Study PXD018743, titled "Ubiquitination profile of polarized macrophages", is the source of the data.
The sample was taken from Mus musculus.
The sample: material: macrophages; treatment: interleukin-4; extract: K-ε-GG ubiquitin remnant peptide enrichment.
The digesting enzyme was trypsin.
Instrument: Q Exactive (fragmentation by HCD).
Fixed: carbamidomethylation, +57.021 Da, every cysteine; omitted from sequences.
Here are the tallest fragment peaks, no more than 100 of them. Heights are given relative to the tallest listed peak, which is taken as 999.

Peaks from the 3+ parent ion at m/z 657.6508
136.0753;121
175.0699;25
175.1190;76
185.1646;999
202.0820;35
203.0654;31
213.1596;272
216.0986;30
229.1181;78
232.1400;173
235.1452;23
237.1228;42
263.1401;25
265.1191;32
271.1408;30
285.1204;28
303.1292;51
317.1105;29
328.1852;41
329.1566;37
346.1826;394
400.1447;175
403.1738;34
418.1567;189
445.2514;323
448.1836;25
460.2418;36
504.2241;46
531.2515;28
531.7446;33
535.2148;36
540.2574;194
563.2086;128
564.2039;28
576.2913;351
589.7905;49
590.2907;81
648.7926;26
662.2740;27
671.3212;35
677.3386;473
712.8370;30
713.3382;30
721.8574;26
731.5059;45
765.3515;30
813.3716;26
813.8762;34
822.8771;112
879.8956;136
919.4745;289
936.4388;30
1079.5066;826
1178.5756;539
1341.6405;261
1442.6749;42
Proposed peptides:
  VLDSNTYVCK[GG]TMVNGR, secure
Molecular formula: C81H135N25O28S2
Calculated monoisotopic mass: 1969.9350 Da
Cleavages seen: 14 of 15
Protein match: Macrophage colony-stimulating factor 1 receptor (Csf1r, P09581)
Position in protein: 169-184
Protein's organism: Mus musculus
Precursor neutral mass: 1969.931 Da
Marked peaks: 175.1190 y1; 232.1400 y2; 346.1826 y3; 445.2514 y4; 576.2913 y5; 677.3386 y6; 919.4745 y7; 460.2418 y7^2+; 1079.5066 y8; 540.2574 y8^2+; 1178.5756 y9; 589.7905 y9^2+; 1341.6405 y10; 671.3212 y10^2+; 1442.6749 y11; 879.8956 y14^2+; 936.4388 y15^2+; 213.1596 b2; 328.1852 b3; 329.1566 y3-17; 531.2515 y8-18^2+; 531.7446 y8-17^2+; 712.8370 y11-18^2+; 713.3382 y11-17^2+; 813.8762 y13-17^2+; 185.1646 a2; 175.0699 DS-28 internal; 202.0820 SN internal; 203.0654 DS internal; 216.0986 NT internal; 229.1181 LD internal; 235.1452 YV-28 internal; 237.1228 TY-28 internal; 263.1401 YV internal; 265.1191 TY internal; 271.1408 VNG internal; 285.1204 SNT-18 internal; 303.1292 SNT internal; 317.1105 DSN internal; 403.1738 CK[GG] internal; 418.1567 DSNT internal; 504.2241 CK[GG]T internal; 136.0753 imm. Y